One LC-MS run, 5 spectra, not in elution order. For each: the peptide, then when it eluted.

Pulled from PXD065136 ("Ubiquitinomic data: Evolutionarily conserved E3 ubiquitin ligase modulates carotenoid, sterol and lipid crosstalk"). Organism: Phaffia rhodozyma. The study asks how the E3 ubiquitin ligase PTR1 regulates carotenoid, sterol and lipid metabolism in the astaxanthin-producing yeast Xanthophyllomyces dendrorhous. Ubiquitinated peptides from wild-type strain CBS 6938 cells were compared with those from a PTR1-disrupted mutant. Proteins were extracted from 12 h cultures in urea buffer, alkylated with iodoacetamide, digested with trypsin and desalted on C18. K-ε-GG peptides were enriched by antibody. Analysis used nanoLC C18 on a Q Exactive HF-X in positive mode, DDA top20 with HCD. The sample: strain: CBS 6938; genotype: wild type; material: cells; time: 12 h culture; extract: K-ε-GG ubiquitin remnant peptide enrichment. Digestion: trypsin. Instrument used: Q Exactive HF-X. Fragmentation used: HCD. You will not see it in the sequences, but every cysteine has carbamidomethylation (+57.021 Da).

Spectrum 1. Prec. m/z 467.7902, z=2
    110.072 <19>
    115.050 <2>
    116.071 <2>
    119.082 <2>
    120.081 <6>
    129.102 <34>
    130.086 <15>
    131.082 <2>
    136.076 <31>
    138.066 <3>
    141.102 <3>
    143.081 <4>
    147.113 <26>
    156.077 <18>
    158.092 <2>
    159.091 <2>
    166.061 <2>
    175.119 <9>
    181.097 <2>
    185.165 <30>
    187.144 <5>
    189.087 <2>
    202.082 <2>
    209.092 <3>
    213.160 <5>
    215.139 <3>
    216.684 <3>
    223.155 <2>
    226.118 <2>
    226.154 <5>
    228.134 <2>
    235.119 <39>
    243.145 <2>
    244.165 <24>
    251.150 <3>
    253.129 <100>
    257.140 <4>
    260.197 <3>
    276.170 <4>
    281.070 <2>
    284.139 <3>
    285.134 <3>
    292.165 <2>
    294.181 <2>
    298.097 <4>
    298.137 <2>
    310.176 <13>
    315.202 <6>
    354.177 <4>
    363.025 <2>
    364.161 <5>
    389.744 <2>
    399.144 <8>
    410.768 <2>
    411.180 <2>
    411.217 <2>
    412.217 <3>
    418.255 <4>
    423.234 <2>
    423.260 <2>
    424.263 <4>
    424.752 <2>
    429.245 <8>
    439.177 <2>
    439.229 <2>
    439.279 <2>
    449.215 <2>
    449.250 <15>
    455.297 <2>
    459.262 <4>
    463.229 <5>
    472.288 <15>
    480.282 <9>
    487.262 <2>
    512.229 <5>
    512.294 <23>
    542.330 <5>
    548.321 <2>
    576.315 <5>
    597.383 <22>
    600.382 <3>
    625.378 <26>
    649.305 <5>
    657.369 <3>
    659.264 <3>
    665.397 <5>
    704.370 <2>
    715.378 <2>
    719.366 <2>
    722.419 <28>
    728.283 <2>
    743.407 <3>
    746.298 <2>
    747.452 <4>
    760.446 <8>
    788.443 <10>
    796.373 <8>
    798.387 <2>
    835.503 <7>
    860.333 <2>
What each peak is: 147.113 (y1 +K); 260.197 (y2 +L); 423.260 (y3 +Y); 480.282 (y4 +G); 722.419 (y5 +K[+114.0429]); 835.503 (y6 +I); 418.255 (y6^2); 213.160 (b2 +VI); 455.297 (b3 +K[+114.0429]); 129.102 (y1-H2O); 130.086 (y1-NH3); 657.369 (b5-H2O); 185.165 (a2); 463.229 (K[+114.0429]GY internal); 576.315 (IK[+114.0429]GY internal); 136.076 (imm. Y)
Possible sequences:
1. VIK[+114.0429]GYLK (99%)
Elution time: 25.7 minutes

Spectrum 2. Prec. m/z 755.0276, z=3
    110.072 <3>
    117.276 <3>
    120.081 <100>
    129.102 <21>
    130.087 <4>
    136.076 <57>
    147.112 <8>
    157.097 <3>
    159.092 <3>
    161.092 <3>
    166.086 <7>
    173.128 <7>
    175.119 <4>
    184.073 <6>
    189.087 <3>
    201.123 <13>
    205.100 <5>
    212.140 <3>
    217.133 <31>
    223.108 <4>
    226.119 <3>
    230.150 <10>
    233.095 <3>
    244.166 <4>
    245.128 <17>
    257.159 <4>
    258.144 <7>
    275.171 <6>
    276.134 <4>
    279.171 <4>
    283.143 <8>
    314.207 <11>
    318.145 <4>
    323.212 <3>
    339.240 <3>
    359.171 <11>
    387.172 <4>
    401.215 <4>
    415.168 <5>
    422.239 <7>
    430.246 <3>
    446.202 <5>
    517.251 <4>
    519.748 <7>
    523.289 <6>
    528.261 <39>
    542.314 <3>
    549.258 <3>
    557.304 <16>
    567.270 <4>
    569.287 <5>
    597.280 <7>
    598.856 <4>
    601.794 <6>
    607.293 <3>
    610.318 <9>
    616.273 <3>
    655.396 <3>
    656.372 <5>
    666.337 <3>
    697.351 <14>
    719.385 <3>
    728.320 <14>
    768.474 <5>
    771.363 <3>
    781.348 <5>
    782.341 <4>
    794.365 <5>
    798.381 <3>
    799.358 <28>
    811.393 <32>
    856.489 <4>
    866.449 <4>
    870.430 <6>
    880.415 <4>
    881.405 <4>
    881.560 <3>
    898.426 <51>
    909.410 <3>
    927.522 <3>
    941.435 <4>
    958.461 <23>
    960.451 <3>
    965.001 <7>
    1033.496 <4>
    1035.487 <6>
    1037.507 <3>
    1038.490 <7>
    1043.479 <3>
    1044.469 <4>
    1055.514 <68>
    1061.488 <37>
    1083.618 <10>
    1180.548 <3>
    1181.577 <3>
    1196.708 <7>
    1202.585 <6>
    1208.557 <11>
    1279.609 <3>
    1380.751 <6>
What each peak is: 147.112 (y1 +K); 275.171 (y2 +Q); 422.239 (y3 +F); 523.289 (y4 +T); 610.318 (y5 +S); 697.351 (y6 +S); 811.393 (y7 +N); 958.461 (y8 +F); 1055.514 (y9 +P); 528.261 (y9^2); 1202.585 (y10 +F); 601.794 (y10^2); 233.095 (b2 +TM); 597.280 (b5 +LNH); 728.320 (b6 +M); 799.358 (b7 +A); 898.426 (b8 +V); 1061.488 (b9 +Y); 1208.557 (b10 +F); 129.102 (y1-H2O); 130.087 (y1-NH3); 257.159 (y2-H2O); 258.144 (y2-NH3); 794.365 (y7-NH3); 941.435 (y8-NH3); 1037.507 (y9-H2O); 1038.490 (y9-NH3); 519.748 (y9-NH3^2); 781.348 (b7-H2O); 880.415 (b8-H2O); 881.405 (b8-NH3); 1043.479 (b9-H2O); 1044.469 (b9-NH3); 205.100 (a2); 569.287 (a5); 771.363 (a7); 870.430 (a8); 1033.496 (a9); 217.133 (FP-CO internal); 245.128 (FP internal); 276.134 (FQ internal); 359.171 (PFN internal); 446.202 (PFNS internal); 110.072 (imm. H); 120.081 (imm. F); 136.076 (imm. Y)
Possible sequences:
1. TMLNHMAVYFPFNSSTFQK (99%)
Probably mixed in: TSFPQWHPQDLATVVPGLDR [z=3] - 175.119 (y1); 189.087 (b2); 557.304 (y5); 656.372 (y6); 856.489 (y8); 927.522 (y9); 1380.751 (y13)
Elution time: 87.0 minutes

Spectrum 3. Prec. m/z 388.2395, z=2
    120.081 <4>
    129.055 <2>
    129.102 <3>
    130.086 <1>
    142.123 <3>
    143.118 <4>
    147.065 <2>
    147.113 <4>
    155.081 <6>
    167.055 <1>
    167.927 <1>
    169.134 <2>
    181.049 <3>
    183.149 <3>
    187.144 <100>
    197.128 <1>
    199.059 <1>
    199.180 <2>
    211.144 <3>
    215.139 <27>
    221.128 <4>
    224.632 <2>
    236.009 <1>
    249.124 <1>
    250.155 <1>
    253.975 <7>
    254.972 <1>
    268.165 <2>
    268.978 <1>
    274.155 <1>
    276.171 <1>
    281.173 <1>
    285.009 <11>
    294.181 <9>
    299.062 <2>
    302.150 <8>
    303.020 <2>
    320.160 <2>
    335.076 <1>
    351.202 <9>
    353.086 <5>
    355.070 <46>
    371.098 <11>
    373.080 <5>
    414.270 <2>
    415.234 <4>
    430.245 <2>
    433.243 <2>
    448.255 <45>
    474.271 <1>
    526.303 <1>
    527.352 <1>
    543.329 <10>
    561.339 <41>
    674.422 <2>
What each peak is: 147.113 (y1 +K); 294.181 (y2 +F); 351.202 (y3 +G); 448.255 (y4 +P); 224.632 (y4^2); 561.339 (y5 +L); 281.173 (y5^2); 674.422 (y6 +I); 215.139 (b2 +TI); 129.102 (y1-H2O); 130.086 (y1-NH3); 276.171 (y2-H2O); 430.245 (y4-H2O); 197.128 (b2-H2O); 187.144 (a2); 155.081 (PG internal); 183.149 (LP-CO internal); 211.144 (LP internal); 268.165 (LPG internal); 302.150 (PGF internal); 415.234 (LPGF internal); 120.081 (imm. F)
Possible sequences:
1. TILPGFK (99%)
Elution time: 63.2 minutes

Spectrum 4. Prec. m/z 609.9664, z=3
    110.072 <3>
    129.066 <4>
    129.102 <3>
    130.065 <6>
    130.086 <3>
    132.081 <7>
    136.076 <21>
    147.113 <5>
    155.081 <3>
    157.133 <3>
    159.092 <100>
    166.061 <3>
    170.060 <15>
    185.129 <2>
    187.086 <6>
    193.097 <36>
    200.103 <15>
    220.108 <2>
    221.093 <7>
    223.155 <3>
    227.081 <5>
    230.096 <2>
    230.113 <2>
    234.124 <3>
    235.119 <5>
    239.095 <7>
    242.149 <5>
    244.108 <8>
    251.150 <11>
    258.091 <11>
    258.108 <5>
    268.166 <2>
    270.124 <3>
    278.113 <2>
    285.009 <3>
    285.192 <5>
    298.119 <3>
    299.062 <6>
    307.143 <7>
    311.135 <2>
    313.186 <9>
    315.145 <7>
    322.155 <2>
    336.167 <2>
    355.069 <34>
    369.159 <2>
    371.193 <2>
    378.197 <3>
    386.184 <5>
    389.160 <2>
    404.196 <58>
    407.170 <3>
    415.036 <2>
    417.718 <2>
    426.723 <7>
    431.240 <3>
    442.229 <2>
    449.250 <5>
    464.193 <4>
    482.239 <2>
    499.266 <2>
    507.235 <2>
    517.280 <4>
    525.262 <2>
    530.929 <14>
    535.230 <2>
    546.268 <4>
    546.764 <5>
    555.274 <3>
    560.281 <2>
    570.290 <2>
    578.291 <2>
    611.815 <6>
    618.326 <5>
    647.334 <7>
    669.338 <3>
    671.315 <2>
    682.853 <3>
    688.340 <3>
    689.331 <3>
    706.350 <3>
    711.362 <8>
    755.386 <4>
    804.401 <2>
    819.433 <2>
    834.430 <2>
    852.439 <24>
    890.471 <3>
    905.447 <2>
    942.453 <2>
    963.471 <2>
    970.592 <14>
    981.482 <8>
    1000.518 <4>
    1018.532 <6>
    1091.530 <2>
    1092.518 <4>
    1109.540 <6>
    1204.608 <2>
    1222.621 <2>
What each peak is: 147.113 (y1 +K); 307.143 (y2 +C); 404.196 (y3 +P); 517.280 (y4 +I); 618.326 (y5 +T); 755.386 (y6 +H); 378.197 (y6^2); 852.439 (y7 +P); 426.723 (y7^2); 981.482 (y8 +E); 1109.540 (y9 +Q); 555.274 (y9^2); 1222.621 (y10 +L); 611.815 (y10^2); 647.334 (y11^2 +A); 682.853 (y12^2 +A); 711.362 (y13^2 +G); 804.401 (y14^2 +W); 221.093 (b2 +GY); 407.170 (b3 +W); 464.193 (b4 +G); 535.230 (b5 +A); 129.102 (y1-H2O); 130.086 (y1-NH3); 386.184 (y3-H2O); 499.266 (y4-H2O); 834.430 (y7-H2O); 417.718 (y7-H2O^2); 963.471 (y8-H2O); 482.239 (y8-H2O^2); 1091.530 (y9-H2O); 1092.518 (y9-NH3); 546.268 (y9-H2O^2); 546.764 (y9-NH3^2); 1204.608 (y10-H2O); 389.160 (b3-H2O); 193.097 (a2); 507.235 (a5); 129.066 (GA internal); 157.133 (AL-CO internal); 185.129 (AL internal); 200.103 (GAA internal); 230.096 (PC-CO internal); 230.113 (QE-CO internal); 235.119 (PH internal); 242.149 (LQ internal); 244.108 (WG internal); 258.091 (PC internal); 258.108 (QE internal); 313.186 (ALQ internal); 315.145 (WGA internal); 336.167 (PHT internal); 371.193 (LQE internal); 442.229 (ALQE internal); 449.250 (PHTI internal); 110.072 (imm. H); 136.076 (imm. Y); 159.092 (imm. W)
Possible sequences:
1. GYWGAALQEPHTIPCK (99%)
Elution time: 71.7 minutes

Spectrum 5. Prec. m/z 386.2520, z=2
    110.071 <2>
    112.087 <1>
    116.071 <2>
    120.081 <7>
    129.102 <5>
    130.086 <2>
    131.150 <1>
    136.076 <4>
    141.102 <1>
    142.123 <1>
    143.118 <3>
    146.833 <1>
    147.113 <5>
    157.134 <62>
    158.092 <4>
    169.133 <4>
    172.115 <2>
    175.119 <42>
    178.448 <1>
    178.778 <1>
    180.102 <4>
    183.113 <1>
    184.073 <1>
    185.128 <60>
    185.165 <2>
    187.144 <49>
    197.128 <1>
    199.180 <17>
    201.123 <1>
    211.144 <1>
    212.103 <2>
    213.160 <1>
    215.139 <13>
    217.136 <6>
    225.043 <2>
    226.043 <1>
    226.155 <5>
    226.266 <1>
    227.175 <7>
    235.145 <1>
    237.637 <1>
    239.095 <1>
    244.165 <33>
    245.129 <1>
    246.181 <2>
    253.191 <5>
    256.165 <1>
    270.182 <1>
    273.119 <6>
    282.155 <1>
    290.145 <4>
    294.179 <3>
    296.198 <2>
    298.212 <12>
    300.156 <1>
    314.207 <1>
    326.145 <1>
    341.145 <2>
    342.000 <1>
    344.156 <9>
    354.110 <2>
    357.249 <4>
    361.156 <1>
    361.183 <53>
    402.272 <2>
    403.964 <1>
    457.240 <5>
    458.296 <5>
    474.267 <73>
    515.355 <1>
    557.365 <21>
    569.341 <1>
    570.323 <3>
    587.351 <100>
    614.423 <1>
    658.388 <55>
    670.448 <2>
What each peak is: 147.113 (y1 +K); 244.165 (y2 +P); 357.249 (y3 +L); 458.296 (y4 +T); 557.365 (y5 +V); 670.448 (y6 +L); 215.139 (b2 +TL); 314.207 (b3 +V); 129.102 (y1-H2O); 130.086 (y1-NH3); 226.155 (y2-H2O); 270.182 (y5-H2O^2); 197.128 (b2-H2O); 296.198 (b3-H2O); 187.144 (a2)
Possible sequences:
1. TLVTLPK (99%)
Elution time: 51.3 minutes